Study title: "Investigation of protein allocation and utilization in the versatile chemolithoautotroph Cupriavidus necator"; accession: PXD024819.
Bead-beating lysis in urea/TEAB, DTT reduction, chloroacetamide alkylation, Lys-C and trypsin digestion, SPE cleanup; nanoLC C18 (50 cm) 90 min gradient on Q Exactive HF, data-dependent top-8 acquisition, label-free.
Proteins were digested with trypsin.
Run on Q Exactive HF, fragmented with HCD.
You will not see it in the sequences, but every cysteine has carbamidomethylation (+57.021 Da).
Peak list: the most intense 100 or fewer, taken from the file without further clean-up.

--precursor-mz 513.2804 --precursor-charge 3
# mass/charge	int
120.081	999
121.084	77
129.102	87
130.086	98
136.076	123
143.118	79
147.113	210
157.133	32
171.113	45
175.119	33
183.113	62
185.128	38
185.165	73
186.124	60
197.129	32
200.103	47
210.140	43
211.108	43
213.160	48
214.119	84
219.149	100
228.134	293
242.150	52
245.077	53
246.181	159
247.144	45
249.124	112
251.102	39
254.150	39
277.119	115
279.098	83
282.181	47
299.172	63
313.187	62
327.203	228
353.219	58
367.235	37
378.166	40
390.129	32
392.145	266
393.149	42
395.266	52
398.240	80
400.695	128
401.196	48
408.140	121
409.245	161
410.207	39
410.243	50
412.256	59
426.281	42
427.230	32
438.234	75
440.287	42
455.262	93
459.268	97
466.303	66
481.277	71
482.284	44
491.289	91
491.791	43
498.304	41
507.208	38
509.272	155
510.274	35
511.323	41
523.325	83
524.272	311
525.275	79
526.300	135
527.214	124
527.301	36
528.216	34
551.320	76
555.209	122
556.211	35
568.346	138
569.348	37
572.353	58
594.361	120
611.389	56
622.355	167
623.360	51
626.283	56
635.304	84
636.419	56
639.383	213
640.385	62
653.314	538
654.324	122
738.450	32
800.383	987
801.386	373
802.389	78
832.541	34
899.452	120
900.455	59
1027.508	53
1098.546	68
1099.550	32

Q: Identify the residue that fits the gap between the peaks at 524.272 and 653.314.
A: Gap 129.042: glutamate (E), residue mass 129.043.

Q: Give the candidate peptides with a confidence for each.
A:
1. LNVLAGAVFEDYVK: very strong

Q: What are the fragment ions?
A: F immonium 120.081, y6 800.383, y5 653.314, y6 13C 801.386, y4 524.272, b2 228.134, int FED 392.145, b3 327.203, b7 639.383, y1 147.113, b7-NH3 622.355, y3 409.245, y2 246.181, b6 568.346, y6^2 400.695, Y immonium 136.076, int FEDY 555.209, y5 13C 654.324, int EDY 408.140, y7 899.452, int FE 277.119, int FE-CO 249.124, int VF-CO 219.149, y1-NH3 130.086, y1-H2O 129.102, y5-H2O 635.304, int NV 214.119, int DY 279.098, int NVLA 398.240, y4 13C 525.275, int AV-CO 143.118, y6 13C2 802.389, F immonium 13C 121.084, b6-NH3 551.320, int VL-CO 185.165, y10 1098.546, int AGAV 299.172, b7 13C 640.385, int LAGA 313.187, int NV-CO 186.124, y7 13C 900.455, a7 611.389, int ED 245.077, y9 1027.508, int LAG 242.150, b7-NH3 13C 623.360, int VL 213.160, y6^2 13C 401.196, int AGA 200.103, int VF 247.144, int AV 171.113, b2-NH3 211.108, int FED 13C 393.149, b4 440.287, b5 511.323, int DYV 378.166, int DY-CO 251.102, int EDYV 507.208, int LA 185.128, b6 13C 569.348, int FEDY 13C 556.211, b8 738.450, int LA-CO 157.133, int EDY-H2O 390.129, y10 13C 1099.550